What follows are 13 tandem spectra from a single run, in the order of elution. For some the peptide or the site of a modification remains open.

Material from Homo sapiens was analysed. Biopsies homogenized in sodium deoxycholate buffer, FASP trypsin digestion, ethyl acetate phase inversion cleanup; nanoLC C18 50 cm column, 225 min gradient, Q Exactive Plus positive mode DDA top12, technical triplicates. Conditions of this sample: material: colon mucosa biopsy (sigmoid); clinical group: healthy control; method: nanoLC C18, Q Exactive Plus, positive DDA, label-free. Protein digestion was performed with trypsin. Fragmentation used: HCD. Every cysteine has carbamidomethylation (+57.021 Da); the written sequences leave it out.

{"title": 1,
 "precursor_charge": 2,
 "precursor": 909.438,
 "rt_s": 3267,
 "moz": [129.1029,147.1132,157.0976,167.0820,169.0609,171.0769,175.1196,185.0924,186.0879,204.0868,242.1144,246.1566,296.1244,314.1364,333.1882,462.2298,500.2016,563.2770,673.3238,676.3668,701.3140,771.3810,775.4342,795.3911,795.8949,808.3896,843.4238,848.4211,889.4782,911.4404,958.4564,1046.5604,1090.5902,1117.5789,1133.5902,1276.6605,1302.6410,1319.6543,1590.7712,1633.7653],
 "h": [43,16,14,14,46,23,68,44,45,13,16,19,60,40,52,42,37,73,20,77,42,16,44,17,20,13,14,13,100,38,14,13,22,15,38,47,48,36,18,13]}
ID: GQPSEGESR(cit)NVLTESAR
P(correct): 0.95
Assignments:
| m/z | ion |
|---|---|
| 175.1196 | y1 |
| 246.1566 | y2 |
| 333.1882 | y3 |
| 462.2298 | y4 |
| 563.2770 | y5 |
| 676.3668 | y6 |
| 775.4342 | y7 |
| 889.4782 | y8 |
| 1046.5604 | y9 |
| 1133.5902 | y10 |
| 1319.6543 | y12 |
| 186.0879 | b2 |
| 1302.6410 | y12-NH3 |
| 808.3896 | y15-NH3^2 |
| 169.0609 | b2-NH3 |
| 157.0976 | int PS-CO |
| 167.0820 | int PS-H2O |
| 185.0924 | int PS |
| 296.1244 | int PSE-H2O |
| 314.1364 | int PSE |
| 500.2016 | int PSEGE |

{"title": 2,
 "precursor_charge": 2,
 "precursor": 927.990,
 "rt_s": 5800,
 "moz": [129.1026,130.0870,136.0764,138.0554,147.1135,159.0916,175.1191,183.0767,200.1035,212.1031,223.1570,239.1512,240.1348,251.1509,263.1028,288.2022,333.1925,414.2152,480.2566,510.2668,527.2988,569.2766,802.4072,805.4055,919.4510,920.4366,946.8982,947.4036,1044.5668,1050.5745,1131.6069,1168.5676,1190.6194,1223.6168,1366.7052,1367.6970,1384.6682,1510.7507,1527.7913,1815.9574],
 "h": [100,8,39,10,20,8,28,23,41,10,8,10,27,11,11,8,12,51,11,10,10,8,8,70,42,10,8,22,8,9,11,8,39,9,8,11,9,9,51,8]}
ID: AQKPNGQLVNPNNFWK
P(correct): 0.99
Assignments:
| m/z | ion |
|---|---|
| 147.1135 | y1 |
| 333.1925 | y2 |
| 480.2566 | y3 |
| 805.4055 | y6 |
| 919.4510 | y7 |
| 1131.6069 | y9 |
| 1527.7913 | y13 |
| 200.1035 | b2 |
| 1050.5745 | b10 |
| 129.1026 | y1-H2O |
| 130.0870 | y1-NH3 |
| 1510.7507 | y13-NH3 |
| 183.0767 | b2-NH3 |
| 510.2668 | int PNGQL |
| 159.0916 | immonium W |

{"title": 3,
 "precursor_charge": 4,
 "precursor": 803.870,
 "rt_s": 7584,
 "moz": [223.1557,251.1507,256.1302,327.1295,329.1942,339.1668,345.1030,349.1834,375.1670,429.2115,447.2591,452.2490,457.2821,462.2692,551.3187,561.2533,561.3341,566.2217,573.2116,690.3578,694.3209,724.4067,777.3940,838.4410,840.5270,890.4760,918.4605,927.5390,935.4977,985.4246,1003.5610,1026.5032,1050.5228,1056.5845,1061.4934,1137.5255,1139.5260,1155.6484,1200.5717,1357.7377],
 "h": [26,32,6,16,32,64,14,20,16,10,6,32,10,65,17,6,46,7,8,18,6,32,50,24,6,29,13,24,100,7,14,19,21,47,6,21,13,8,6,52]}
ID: PSDEHKTDLNPDN(deam)LQGGDDLDPNYVLSSR
P(correct): 0.50
Could also be: PSDEHKTDLNPDNLQ(deam)GGDDLDPNYVLSSR [0.25]; PSDEHKTDLNPDNLQGGDDLDPNYVLSSR via the M+1 peak [0.05]; PSDEHKTDLN(deam)PDNLQGGDDLDPNYVLSSR [0.05]
Assignments (best match):
| m/z | ion |
|---|---|
| 349.1834 | y3 |
| 462.2692 | y4 |
| 561.3341 | y5 |
| 724.4067 | y6 |
| 838.4410 | y7 |
| 935.4977 | y8 |
| 1050.5228 | y9 |
| 566.2217 | b5 |
| 694.3209 | b6 |
| 1137.5255 | b10 |
| 918.4605 | y8-NH3 |
| 1200.5717 | y22-H2O^2 |
| 327.1295 | int NPD |
| 345.1030 | int GGDD |
| 375.1670 | int PNY |

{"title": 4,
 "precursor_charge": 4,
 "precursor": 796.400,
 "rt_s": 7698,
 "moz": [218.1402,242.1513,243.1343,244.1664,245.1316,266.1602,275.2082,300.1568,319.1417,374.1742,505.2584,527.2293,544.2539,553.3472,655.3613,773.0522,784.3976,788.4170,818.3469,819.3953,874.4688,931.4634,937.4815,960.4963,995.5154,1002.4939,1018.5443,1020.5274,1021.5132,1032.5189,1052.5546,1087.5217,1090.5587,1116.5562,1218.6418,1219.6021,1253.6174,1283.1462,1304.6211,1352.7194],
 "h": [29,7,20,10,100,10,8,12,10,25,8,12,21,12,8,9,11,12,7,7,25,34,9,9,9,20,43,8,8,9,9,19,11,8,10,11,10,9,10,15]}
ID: MIEPFGNQYIVARPVYSTNAFEENHKK
P(correct): 0.90
Assignments:
| m/z | ion |
|---|---|
| 275.2082 | y2 |
| 784.3976 | y6 |
| 931.4634 | y7 |
| 1002.4939 | y8 |
| 1116.5562 | y9 |
| 1304.6211 | y11 |
| 995.5154 | y17^2 |
| 1283.1462 | y22^2 |
| 245.1316 | b2 |
| 374.1742 | b3 |
| 243.1343 | int IE |
| 266.1602 | int HK |
| 319.1417 | int FGN |
| 544.2539 | int PFGNQ |

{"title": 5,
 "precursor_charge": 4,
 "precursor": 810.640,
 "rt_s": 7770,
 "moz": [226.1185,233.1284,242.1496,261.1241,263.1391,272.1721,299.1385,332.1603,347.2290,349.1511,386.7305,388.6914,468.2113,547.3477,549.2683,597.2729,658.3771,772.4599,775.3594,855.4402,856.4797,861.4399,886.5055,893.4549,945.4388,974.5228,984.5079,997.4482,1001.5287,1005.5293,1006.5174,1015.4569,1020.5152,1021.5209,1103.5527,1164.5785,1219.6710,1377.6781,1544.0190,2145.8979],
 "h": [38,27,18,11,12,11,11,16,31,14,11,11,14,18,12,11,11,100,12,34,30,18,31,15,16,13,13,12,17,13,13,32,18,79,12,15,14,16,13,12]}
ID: APYYNYKDPAGHFHQ(deam)VWYDNPQSISLK
P(correct): 0.80
Could also be: APYYNYKDPAGHFHQVWYDNPQSISLK via the M+1 peak [0.10]
Assignments (best match):
| m/z | ion |
|---|---|
| 347.2290 | y3 |
| 547.3477 | y5 |
| 772.4599 | y7 |
| 386.7305 | y7^2 |
| 886.5055 | y8 |
| 1001.5287 | y9 |
| 1164.5785 | y10 |
| 332.1603 | b3 |
| 1015.4569 | b8 |
| 945.4388 | b16^2 |
| 658.3771 | y6-NH3 |
| 984.5079 | y9-NH3 |
| 997.4482 | b8-H2O |
| 226.1185 | int PAG |

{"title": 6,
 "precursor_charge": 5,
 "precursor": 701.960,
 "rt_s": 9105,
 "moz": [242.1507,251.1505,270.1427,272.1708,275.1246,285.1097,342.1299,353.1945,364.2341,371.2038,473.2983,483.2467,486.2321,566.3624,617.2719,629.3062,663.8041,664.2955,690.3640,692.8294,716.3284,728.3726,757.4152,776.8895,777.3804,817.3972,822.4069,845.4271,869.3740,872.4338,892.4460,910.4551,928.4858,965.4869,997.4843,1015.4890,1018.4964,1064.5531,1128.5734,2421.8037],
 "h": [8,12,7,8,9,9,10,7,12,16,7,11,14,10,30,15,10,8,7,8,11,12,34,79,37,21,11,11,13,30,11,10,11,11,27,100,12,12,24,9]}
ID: IIHHTSFEVMKDNPLVNYTHLPTTVMDHSK via the M+1 peak
P(correct): 0.85
Assignments:
| m/z | ion |
|---|---|
| 371.2038 | y3 |
| 486.2321 | y4 |
| 617.2719 | y5 |
| 817.3972 | y7 |
| 1015.4890 | y9 |
| 1128.5734 | y10 |
| 364.2341 | b3 |
| 251.1505 | b4^2 |
| 965.4869 | b8 |
| 483.2467 | b8^2 |
| 1064.5531 | b9 |
| 776.8895 | b13^2 |
| 353.1945 | y3-H2O |
| 997.4843 | y9-H2O |
| 275.1246 | int HH |

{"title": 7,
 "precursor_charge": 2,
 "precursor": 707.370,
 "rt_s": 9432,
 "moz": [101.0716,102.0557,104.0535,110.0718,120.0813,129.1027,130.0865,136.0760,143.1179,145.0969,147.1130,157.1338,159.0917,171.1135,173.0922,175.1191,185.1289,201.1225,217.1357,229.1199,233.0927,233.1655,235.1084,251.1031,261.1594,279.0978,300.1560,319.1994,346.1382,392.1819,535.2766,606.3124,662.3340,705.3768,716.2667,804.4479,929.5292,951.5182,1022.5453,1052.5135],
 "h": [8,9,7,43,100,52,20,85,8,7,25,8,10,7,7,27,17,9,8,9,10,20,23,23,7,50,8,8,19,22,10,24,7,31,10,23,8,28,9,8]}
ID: YDLAFVVASQ(deam)ATK
P(correct): 0.99
Assignments:
| m/z | ion |
|---|---|
| 147.1130 | y1 |
| 319.1994 | y3 |
| 535.2766 | y5 |
| 606.3124 | y6 |
| 705.3768 | y7 |
| 804.4479 | y8 |
| 951.5182 | y9 |
| 1022.5453 | y10 |
| 279.0978 | b2 |
| 392.1819 | b3 |
| 129.1027 | y1-H2O |
| 130.0865 | y1-NH3 |
| 251.1031 | a2 |
| 143.1179 | int VA-CO |
| 145.0969 | int AT-CO |
| 157.1338 | int LA-CO |
| 171.1135 | int VA |
| 173.0922 | int AT |
| 185.1289 | int LA |
| 201.1225 | int DL-CO |
| 229.1199 | int DL |
| 300.1560 | int DLA |
| 120.0813 | immonium F |
| 136.0760 | immonium Y |

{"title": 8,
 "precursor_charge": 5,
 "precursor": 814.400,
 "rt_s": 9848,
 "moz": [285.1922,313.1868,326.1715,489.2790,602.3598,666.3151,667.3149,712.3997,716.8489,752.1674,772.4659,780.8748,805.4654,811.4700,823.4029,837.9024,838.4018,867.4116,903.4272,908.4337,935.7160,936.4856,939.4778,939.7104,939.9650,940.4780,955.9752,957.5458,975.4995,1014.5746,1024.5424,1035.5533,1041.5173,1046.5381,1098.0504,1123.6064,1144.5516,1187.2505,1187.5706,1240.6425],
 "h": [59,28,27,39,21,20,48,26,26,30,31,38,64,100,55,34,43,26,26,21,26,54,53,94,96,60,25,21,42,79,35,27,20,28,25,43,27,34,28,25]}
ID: AAAVPVEFQEHHLSEVQ(deam)NMASEEKLEQVLSSMKENK
P(correct): 0.20
Could also be: AAAVPVEFQ(deam)EHHLSEVQNMASEEKLEQVLSSMKENK [0.15]; AAAVPVEFQEHHLSEVQNMASEEKLEQVLSSMKENK via the M+1 peak [0.10]; AAAVPVEFQEHHLSEVQN(deam)MASEEKLEQVLSSMKENK [0.05]
Assignments (best match):
| m/z | ion |
|---|---|
| 823.4029 | y7 |
| 936.4856 | y8 |
| 1035.5533 | y9 |
| 939.9650 | y16^2 |
| 975.4995 | y17^2 |
| 1098.0504 | y19^2 |
| 1187.2505 | y30^3 |
| 313.1868 | b4 |
| 285.1922 | a4 |
| 326.1715 | int PVE |

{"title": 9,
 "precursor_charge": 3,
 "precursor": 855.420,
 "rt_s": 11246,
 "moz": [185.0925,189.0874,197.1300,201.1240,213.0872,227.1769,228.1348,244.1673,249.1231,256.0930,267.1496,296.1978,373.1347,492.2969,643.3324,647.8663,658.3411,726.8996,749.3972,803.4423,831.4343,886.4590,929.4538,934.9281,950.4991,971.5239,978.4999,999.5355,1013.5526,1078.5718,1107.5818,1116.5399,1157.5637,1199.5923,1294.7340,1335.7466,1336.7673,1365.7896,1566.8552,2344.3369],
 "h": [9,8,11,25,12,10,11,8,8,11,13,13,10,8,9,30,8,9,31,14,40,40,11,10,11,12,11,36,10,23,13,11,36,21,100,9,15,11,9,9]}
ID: TSDSMTFN(deam)LNSAPVVLHQEFLGR
P(correct): 0.70
Could also be: TSDSMTFNLN(deam)SAPVVLHQEFLGR [0.15]
Assignments (best match):
| m/z | ion |
|---|---|
| 492.2969 | y4 |
| 749.3972 | y6 |
| 886.4590 | y7 |
| 999.5355 | y8 |
| 1294.7340 | y11 |
| 647.8663 | y11^2 |
| 1365.7896 | y12 |
| 726.8996 | y13^2 |
| 1566.8552 | y14 |
| 971.5239 | y17^2 |
| 189.0874 | b2 |
| 1078.5718 | y19-H2O^2 |
| 373.1347 | b4-H2O |
| 197.1300 | int PV |
| 228.1348 | int LN |
| 249.1231 | int TF |
| 296.1978 | int PVV |

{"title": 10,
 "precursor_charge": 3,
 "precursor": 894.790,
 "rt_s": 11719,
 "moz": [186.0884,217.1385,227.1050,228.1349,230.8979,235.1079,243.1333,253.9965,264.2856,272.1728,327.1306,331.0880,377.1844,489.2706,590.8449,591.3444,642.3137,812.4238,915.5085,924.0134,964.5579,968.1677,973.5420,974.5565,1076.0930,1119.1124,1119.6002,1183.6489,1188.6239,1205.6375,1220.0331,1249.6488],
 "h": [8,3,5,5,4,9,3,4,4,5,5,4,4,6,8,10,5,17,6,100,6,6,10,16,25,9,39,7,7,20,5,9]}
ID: NASGDSGFVPN(deam)NILDIVRPPESGLGR
P(correct): 0.30
Could also be: NASGDSGFVPNN(deam)ILDIVRPPESGLGR [0.30]; NASGDSGFVPNNILDIVRPPESGLGR via the M+1 peak [0.20]; N(deam)ASGDSGFVPNNILDIVRPPESGLGR [0.10]
Assignments (best match):
| m/z | ion |
|---|---|
| 489.2706 | y5 |
| 812.4238 | y8 |
| 590.8449 | y11^2 |
| 1076.0930 | y20^2 |
| 1119.6002 | y21^2 |
| 1205.6375 | y23^2 |
| 186.0884 | b2 |
| 915.5085 | y17-H2O^2 |
| 228.1349 | int GLG |
| 327.1306 | int PN(deam)N |
| 591.3444 | y11^2 M+1 |

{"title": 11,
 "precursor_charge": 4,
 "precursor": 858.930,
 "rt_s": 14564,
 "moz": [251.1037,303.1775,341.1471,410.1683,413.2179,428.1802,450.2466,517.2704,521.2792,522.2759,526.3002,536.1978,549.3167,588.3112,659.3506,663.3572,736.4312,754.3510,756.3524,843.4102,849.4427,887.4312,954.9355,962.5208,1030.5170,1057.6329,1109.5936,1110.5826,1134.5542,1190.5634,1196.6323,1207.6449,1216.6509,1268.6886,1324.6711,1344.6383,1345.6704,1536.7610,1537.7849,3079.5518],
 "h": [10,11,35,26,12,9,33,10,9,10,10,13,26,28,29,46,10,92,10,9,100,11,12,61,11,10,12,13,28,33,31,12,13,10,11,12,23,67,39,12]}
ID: (carb)-AAYSYRPGPGAGPGPAAGAALPDQSFLWNVFQR
P(correct): 0.90
Assignments:
| m/z | ion |
|---|---|
| 303.1775 | y2 |
| 450.2466 | y3 |
| 549.3167 | y4 |
| 663.3572 | y5 |
| 849.4427 | y6 |
| 962.5208 | y7 |
| 1109.5936 | y8 |
| 1196.6323 | y9 |
| 1324.6711 | y10 |
| 1536.7610 | y12 |
| 251.1037 | int YS |
| 341.1471 | int PDQ |
| 428.1802 | int PDQS |

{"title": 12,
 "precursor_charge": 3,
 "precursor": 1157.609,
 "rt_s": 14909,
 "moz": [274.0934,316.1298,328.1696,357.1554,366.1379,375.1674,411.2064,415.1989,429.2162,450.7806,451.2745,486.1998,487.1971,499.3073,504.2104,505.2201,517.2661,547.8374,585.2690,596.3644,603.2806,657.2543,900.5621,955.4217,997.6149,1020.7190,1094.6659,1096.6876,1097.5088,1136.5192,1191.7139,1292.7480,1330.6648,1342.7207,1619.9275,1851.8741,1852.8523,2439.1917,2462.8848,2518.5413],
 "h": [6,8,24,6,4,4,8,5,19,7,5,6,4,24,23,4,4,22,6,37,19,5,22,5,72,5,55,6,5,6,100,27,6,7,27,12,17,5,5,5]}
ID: STWEVISNSEDFKNTIPMVTPPPPPVFSLLK
P(correct): 0.90
Assignments:
| m/z | ion |
|---|---|
| 900.5621 | y8 |
| 450.7806 | y8^2 |
| 997.6149 | y9 |
| 499.3073 | y9^2 |
| 1094.6659 | y10 |
| 547.8374 | y10^2 |
| 1191.7139 | y11 |
| 596.3644 | y11^2 |
| 1292.7480 | y12 |
| 1619.9275 | y15 |
| 375.1674 | b3 |
| 504.2104 | b4 |
| 603.2806 | b5 |
| 1851.8741 | b16 |
| 357.1554 | b3-H2O |
| 486.1998 | b4-H2O |
| 585.2690 | b5-H2O |
| 316.1298 | int WE |
| 328.1696 | int PMV |
| 415.1989 | int WEV |
| 429.2162 | int PMVT |

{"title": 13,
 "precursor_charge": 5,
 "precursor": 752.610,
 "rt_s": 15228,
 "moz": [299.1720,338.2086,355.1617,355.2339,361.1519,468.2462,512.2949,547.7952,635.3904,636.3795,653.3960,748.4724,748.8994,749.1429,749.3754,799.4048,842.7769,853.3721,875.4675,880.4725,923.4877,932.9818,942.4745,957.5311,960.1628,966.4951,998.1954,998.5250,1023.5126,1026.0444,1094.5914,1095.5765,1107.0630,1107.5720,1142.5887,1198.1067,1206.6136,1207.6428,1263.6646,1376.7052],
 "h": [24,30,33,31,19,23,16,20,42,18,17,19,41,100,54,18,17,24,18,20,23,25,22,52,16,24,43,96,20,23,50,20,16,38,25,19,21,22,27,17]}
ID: QLLLANLPQELLQAYGKDYIEHLHGQFLHSLR via the M+1 peak
P(correct): 0.65
Could also be: QLLLANLPQ(deam)ELLQAYGKDYIEHLHGQFLHSLR [0.15]; QLLLANLPQELLQ(deam)AYGKDYIEHLHGQFLHSLR [0.10]
Assignments (best match):
| m/z | ion |
|---|---|
| 512.2949 | y4 |
| 957.5311 | y8 |
| 1094.5914 | y9 |
| 547.7952 | y9^2 |
| 875.4675 | y14^2 |
| 932.9818 | y15^2 |
| 1107.0630 | y18^2 |
| 1142.5887 | y19^2 |
| 1206.6136 | y20^2 |
| 998.1954 | y25^3 |
| 355.2339 | b3 |
| 653.3960 | b6 |
| 1207.6428 | b21^2 |
| 1198.1067 | y20-NH3^2 |
| 338.2086 | b3-NH3 |
| 635.3904 | b6-H2O |
| 636.3795 | b6-NH3 |
| 748.4724 | b7-H2O |
| 299.1720 | int LAN |
| 355.1617 | int PQE |
| 468.2462 | int LPQE |
| 998.5250 | y25^3 M+1 |
| 1107.5720 | y18^2 M+1 |